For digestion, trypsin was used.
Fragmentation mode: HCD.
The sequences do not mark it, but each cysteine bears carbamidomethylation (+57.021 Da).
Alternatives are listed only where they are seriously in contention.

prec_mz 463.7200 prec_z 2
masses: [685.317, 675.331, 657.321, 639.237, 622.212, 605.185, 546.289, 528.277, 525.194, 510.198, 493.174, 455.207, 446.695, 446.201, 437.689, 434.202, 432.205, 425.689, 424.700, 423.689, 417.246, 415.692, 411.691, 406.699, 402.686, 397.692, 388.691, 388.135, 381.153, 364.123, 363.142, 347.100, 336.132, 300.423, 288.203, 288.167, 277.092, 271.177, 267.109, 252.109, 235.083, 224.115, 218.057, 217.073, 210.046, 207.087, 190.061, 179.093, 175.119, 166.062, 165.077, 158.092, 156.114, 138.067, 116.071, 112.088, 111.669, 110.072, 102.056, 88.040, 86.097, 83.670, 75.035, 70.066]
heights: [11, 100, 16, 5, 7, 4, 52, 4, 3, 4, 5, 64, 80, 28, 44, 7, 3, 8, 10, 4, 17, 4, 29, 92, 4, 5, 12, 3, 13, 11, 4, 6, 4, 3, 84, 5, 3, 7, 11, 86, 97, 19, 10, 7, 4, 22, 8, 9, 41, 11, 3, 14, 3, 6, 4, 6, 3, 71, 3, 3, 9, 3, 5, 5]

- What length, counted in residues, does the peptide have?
  It has 7 residues.

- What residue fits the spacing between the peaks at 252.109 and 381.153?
  For a gap of 129.044, the match is glutamate (E), with residue mass 129.043.

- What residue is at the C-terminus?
  Arginine, R.

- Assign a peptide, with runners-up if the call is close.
  NHEEELR, confident

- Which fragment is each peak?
  175.12 y(1); 288.20 y(2); 417.25 y(3); 546.29 y(4); 675.33 y(5); 406.70 y(6)^2; 252.11 b(2); 381.15 b(3); 510.20 b(4); 639.24 b(5); 158.09 y(1)-NH3; 271.18 y(2)-NH3; 528.28 y(4)-H2O; 657.32 y(5)-H2O; 397.69 y(6)-H2O^2; 235.08 b(2)-NH3; 363.14 b(3)-H2O; 364.12 b(3)-NH3; 622.21 b(5)-NH3; 224.12 a(2); 455.21 parent-NH3^2; 267.11 internal HE; 388.14 internal EEE; 525.19 internal HEEE; 86.10 imm L/I; 102.06 imm E; 110.07 imm H; 112.09 imm R-NH3